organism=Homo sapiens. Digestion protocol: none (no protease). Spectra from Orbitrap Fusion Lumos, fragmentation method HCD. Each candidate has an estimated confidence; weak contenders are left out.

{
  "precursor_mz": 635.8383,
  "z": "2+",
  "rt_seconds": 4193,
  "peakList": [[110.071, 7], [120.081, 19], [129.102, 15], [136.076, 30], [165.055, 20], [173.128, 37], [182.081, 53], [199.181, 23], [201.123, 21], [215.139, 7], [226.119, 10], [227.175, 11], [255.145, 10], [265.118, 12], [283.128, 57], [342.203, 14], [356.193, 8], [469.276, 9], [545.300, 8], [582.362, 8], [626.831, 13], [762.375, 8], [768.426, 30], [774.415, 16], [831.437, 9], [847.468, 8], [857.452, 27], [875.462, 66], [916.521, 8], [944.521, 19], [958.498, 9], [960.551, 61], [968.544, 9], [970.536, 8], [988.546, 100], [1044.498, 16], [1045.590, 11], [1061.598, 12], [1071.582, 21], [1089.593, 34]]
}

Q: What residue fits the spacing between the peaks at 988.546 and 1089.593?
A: Delta = 101.047; match: threonine (T) (residue mass 101.048).

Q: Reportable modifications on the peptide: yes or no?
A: Modifications to report: none.

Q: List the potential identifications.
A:
1. LLFRDETLTY, probability 0.99

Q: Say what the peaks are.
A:
m/z 988.546: b8
m/z 875.462: b7
m/z 960.551: a8
m/z 283.128: y2
m/z 182.081: y1
m/z 1089.593: b9
m/z 136.076: imm(Y)
m/z 857.452: b7-18
m/z 199.181: a2
m/z 1071.582: b9-18
m/z 120.081: imm(F)
m/z 774.415: b6
m/z 1044.498: y8
m/z 626.831: precursor-18^2
m/z 1061.598: a9
m/z 265.118: y2-18
m/z 227.175: b2
m/z 847.468: a7
m/z 970.536: b8-18
m/z 545.300: b9^2
m/z 215.139: TL internal

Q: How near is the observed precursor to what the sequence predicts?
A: Since the calculated m/z is 635.8375, the error works out to +1.2 ppm.

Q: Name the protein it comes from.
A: Long-chain fatty acid transport protein 2 (SLC27A2, O14975), residues 72 to 81.

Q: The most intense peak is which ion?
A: The signal at m/z 988.546 corresponds to b8, namely the first 8 residues (LLFRDETL), charge 1+.

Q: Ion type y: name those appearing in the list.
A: y1, y2 and y8.